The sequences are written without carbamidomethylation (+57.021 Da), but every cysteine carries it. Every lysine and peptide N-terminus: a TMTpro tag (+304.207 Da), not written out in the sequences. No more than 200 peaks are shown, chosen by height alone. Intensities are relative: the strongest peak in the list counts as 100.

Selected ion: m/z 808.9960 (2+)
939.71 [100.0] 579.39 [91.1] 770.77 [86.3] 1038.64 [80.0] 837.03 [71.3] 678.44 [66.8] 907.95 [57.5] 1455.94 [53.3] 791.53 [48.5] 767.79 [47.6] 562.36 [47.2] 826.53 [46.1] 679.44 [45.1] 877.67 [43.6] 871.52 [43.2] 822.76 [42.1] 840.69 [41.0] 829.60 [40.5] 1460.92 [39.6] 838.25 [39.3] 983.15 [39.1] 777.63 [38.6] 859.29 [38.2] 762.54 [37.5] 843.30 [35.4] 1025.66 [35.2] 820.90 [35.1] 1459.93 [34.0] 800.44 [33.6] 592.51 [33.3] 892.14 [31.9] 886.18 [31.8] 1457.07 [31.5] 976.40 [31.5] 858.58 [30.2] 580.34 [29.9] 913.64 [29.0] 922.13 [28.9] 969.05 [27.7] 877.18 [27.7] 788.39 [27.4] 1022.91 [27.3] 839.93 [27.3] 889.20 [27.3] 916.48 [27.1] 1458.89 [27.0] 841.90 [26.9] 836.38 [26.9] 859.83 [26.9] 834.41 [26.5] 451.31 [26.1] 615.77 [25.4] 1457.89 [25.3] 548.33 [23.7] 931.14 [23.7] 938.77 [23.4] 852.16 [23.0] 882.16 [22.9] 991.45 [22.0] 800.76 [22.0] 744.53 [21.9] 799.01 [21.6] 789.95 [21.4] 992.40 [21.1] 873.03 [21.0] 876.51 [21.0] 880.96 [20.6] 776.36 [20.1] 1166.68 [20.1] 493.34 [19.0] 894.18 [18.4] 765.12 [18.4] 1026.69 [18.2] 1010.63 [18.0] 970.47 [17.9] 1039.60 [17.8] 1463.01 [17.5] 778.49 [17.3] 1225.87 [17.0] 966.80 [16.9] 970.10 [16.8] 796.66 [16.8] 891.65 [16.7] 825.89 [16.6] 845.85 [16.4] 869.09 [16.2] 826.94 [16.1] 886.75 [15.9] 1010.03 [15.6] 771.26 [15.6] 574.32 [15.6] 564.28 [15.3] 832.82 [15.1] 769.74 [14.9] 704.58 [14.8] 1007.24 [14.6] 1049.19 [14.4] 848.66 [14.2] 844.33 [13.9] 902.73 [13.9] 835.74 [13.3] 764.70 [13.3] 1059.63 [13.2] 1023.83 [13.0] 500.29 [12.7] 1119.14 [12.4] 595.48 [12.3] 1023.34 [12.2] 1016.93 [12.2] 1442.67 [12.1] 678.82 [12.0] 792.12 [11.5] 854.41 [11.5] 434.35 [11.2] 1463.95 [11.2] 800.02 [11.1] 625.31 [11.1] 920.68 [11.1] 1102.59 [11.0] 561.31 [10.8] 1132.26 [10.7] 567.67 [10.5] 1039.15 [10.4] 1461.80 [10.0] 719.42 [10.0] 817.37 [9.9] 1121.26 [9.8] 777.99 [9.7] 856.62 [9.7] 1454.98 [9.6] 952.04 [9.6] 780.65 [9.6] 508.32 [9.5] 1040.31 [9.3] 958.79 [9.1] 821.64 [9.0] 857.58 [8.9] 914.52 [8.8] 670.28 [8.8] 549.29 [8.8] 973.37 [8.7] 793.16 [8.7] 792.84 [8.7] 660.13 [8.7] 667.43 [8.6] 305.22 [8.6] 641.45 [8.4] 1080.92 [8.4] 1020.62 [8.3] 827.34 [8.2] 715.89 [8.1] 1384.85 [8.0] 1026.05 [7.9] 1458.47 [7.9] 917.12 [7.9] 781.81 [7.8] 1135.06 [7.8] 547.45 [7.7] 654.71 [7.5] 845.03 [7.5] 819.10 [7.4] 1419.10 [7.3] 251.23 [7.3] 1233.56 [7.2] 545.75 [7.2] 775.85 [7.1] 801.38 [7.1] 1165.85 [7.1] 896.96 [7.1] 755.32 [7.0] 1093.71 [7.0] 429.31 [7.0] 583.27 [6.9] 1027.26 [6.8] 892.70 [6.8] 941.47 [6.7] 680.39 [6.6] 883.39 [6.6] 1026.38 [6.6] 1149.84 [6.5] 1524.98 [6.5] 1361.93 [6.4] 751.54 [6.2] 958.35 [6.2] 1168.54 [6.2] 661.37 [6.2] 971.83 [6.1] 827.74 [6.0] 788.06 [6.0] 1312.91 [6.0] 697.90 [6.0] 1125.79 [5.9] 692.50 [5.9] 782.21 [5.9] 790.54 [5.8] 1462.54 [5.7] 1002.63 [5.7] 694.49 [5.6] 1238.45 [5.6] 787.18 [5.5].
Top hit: STVSFLVQK - confident
Molecular formula: C62[13C]14H127N13[15N]4O20
Intensity explained: 17%
Bonds covered: 8 of 8
Measured neutral mass: 1615.977 Da
Residues whose order the peaks leave open: none
Peak labels:
434.35: y1-NH3
451.31: y1
493.34: b2
574.32: b3-H2O
579.39: y2
580.34: y2 M+1
592.51: b3
678.44: y3
791.53: y4
826.53: b5
938.77: y5
939.71: b6
1020.62: b7-H2O
1025.66: y6
1038.64: b7
1166.68: b8
1225.87: y8

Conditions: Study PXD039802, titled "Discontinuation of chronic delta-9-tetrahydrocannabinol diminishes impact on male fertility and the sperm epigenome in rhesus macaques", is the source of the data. Material from Macaca mulatta was analysed. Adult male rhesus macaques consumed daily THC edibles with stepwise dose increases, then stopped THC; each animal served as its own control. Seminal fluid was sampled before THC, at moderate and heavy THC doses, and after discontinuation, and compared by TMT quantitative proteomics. Conditions of this sample: run type: fraction series; material: seminal fluid; mixed conditions: pre-THC, moderate THC, heavy THC and post-discontinuation samples plus pooled reference. The proteins underwent trypsin digestion. The instrument used was Orbitrap Fusion. Fragment m/z values are accurate only to about 0.5.